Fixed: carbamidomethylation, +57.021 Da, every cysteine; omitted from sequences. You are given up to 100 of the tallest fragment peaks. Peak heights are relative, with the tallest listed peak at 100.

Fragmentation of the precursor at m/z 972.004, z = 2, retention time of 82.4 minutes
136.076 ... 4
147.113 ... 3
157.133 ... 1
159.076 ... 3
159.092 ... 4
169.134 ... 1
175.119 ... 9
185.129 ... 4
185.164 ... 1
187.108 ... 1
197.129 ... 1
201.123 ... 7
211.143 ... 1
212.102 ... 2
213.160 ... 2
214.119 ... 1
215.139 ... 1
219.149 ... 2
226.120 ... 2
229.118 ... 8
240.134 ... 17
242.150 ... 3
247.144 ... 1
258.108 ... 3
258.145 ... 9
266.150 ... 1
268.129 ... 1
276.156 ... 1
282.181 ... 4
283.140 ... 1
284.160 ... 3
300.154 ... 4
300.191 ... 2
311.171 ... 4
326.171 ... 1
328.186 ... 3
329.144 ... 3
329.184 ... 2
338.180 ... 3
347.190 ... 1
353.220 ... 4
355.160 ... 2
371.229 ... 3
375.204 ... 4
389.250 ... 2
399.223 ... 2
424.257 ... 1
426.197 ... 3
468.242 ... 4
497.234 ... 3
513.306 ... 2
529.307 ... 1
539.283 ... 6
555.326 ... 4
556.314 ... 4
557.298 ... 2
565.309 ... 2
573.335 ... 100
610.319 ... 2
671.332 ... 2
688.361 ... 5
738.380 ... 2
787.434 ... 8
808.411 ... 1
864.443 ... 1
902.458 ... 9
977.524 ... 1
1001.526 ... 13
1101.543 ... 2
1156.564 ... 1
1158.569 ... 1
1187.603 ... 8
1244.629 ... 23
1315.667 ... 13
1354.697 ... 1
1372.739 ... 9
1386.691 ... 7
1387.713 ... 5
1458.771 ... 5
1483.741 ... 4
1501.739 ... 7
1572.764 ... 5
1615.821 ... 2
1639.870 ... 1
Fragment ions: -
Matches: none found

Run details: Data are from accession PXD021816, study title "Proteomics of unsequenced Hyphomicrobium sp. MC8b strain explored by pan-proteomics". Organism(s): Hyphomicrobium sp. MC8b. The sample: strain: MC8b; material: cells; medium: mineral minimal medium; time: exponential phase; genome: PRJEB40967. Digestion of the proteins employed trypsin. MS used: Q Exactive HF.